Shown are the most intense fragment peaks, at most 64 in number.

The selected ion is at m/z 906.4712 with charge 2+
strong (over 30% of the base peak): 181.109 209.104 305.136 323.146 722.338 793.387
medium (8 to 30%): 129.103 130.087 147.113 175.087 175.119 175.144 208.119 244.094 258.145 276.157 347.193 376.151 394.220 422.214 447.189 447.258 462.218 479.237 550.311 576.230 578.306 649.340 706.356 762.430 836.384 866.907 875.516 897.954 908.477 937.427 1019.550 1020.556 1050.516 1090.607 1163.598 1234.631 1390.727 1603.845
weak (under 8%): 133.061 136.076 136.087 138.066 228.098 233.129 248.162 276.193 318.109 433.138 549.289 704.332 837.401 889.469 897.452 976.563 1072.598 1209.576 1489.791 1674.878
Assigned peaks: 147.113 y(1), 276.157 y(2), 347.193 y(3), 462.218 y(4), 722.338 y(6), 836.384 y(7), 937.427 y(8), 1050.516 y(9), 1163.598 y(10), 1234.631 y(11), 1390.727 y(13), 1489.791 y(14), 1603.845 y(15), 1674.878 y(16), 209.104 b(2), 323.146 b(3), 422.214 b(4), 479.237 b(5), 578.306 b(6), 649.340 b(7), 762.430 b(8), 875.516 b(9), 976.563 b(10), 1090.607 b(11), 129.103 y(1)-H2O, 130.087 y(1)-NH3, 258.145 y(2)-H2O, 704.332 y(6)-H2O, 305.136 b(3)-H2O, 1072.598 b(11)-H2O, 181.109 a(2), 394.220 a(4), 550.311 a(6), 897.452 parent-H2O++, 897.954 parent-NH3++, 376.151 internal-PYD, 447.189 internal-PYDA, 576.230 internal-PYDAE, 136.076 imm Y
Call: HANVGVALLTNPYDAEK
Posterior probability: 99%
Formula: C80H126N22O26
Mass error: +3.6 ppm
Matched intensity: 72%
Bond coverage: 15 of 16
From protein: Probable manganese-transporting ATPase catp-8 (catp-8, P90747)
Precursor neutral mass: 1810.928 Da
Order not fixed by the main ion series: P12-Y13

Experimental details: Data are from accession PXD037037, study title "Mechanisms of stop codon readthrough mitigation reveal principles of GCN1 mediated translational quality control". The study's record names Caenorhabditis elegans and Homo sapiens. Peptides were produced with trypsin as the protease. Fragment spectra were generated by HCD and measured on Q Exactive HF.